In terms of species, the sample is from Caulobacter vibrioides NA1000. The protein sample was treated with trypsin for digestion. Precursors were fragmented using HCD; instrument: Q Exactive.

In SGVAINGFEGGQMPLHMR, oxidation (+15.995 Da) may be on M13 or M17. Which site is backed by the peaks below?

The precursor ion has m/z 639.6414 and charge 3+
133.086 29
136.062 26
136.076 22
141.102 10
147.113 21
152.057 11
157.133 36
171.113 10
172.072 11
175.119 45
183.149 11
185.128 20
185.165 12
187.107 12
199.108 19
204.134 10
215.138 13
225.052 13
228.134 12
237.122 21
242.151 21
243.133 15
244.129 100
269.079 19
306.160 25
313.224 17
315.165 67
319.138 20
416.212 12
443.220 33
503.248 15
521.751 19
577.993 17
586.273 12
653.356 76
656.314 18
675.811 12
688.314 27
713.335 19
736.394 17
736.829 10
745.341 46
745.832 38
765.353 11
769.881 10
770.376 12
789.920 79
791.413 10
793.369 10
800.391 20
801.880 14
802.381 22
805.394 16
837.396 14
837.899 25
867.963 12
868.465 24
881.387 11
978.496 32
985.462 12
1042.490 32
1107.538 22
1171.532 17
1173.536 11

M13 accounts for y2 at 306.160, y3 at 443.220 and y5 at 653.356, which M17 cannot do. It is on M13, making the peptide SGVAINGFEGGQM[+15.9949]PLHMR.

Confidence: 0.99
Fragment matches:
175.119 y1
306.160 y2
443.220 y3
653.356 y5
800.391 y6
985.462 y8
1042.490 y9
521.751 y9++
1171.532 y10
586.273 y10++
688.314 y12++
745.341 y13++
801.880 y14++
837.396 y15++
244.129 b3
315.165 b4
736.394 y6-CH4SO
978.496 y9-CH4SO
1107.538 y10-CH4SO
656.314 y12-CH4SO++
713.335 y13-CH4SO++
736.829 y13-NH3++
769.881 y14-CH4SO++
793.369 y14-NH3++
805.394 y15-CH4SO++
157.133 int(AI-CO)
171.113 int(VA)
172.072 int(NG)
185.128 int(AI)
228.134 int(IN)
319.138 int(NGF)
770.376 y14-CH4SO++ iso1
802.381 y14++ iso1
837.899 y15++ iso1